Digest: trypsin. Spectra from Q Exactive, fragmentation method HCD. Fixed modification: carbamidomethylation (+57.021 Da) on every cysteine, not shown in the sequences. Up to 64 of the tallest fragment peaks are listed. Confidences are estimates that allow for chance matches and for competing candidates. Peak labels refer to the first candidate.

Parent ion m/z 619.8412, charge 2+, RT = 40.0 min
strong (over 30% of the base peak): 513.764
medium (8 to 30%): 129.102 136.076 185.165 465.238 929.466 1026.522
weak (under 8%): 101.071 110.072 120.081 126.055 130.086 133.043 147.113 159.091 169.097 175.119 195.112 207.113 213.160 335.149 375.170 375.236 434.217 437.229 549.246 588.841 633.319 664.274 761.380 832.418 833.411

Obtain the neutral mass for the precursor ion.
1237.668 Da, found by subtracting 1.00728 from the m/z and multiplying the difference by 2.

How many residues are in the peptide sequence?
It contains 11 residues.

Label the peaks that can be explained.
y1 +R 175.119
y3 +LS 375.236
y5 +EE 633.319
y6 +Q 761.380
y7 +A 832.418
y8 +P 929.466
y8++ 465.238
y9 +P 1026.522
y9++ 513.764
b2 +VL 213.160
a2 185.165
internal-PA 169.097
internal-PP 195.112
Imm-Q 101.071

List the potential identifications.
VLPPAQEELSR
Posterior probability: 99%